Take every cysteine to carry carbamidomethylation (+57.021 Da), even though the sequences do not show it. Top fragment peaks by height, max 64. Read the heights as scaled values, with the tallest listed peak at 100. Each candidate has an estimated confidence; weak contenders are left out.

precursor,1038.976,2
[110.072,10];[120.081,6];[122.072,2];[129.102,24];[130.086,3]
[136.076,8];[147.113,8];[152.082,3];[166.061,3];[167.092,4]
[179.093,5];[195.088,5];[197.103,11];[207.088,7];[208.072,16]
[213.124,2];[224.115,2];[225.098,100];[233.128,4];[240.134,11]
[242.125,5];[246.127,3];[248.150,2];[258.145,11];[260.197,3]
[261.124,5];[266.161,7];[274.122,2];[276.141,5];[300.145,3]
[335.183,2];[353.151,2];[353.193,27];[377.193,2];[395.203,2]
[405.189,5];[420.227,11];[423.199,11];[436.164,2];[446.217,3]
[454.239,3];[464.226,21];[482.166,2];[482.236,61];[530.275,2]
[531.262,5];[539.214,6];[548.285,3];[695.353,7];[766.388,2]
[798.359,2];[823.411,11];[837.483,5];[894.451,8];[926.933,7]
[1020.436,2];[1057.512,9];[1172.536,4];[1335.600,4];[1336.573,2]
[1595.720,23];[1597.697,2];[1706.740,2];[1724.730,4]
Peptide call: SHKEPYYDYAGAFQCLK
Estimated probability: 99%
Lower-ranked matches: n/a
Modifications: only the fixed ones
Elemental formula: C95H133N23O28S
Intensity explained: 83%
Bonds covered: 14 of 16
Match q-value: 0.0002
Observed mass: 2075.937 Da
Fragment matches: [(110.072, "immonium H"), (120.081, "immonium F"), (129.102, "y1-H2O"), (130.086, "y1-NH3"), (136.076, "immonium Y"), (147.113, "y1"), (197.103, "a2"), (207.088, "b2-H2O"), (225.098, "b2"), (233.128, "internal PY-CO"), (240.134, "internal KE-H2O"), (246.127, "internal CL-CO"), (258.145, "internal KE"), (260.197, "y2"), (261.124, "internal PY"), (266.161, "internal HK"), (274.122, "internal CL"), (335.183, "b3-H2O"), (353.193, "b3"), (377.193, "internal HKE-H2O"), (395.203, "internal HKE"), (420.227, "y3"), (436.164, "internal FQC"), (454.239, "a4"), (464.226, "b4-H2O"), (482.236, "b4"), (530.275, "y4-H2O"), (531.262, "y4-NH3"), (539.214, "internal PYYD"), (548.285, "y4"), (695.353, "y5"), (766.388, "y6"), (798.359, "y13 2+"), (823.411, "y7"), (894.451, "y8"), (926.933, "y15 2+"), (1020.436, "b8"), (1057.512, "y9"), (1172.536, "y10"), (1335.600, "y11"), (1595.720, "y13"), (1706.740, "y14-H2O")]

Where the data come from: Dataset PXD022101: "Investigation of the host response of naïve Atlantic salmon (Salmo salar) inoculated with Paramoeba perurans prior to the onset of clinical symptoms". The biological material was derived from Salmo salar. Recorded for this sample: material: blood serum. Enzyme used for proteolysis: trypsin. Acquisition details: instrument Q Exactive, fragmentation HCD.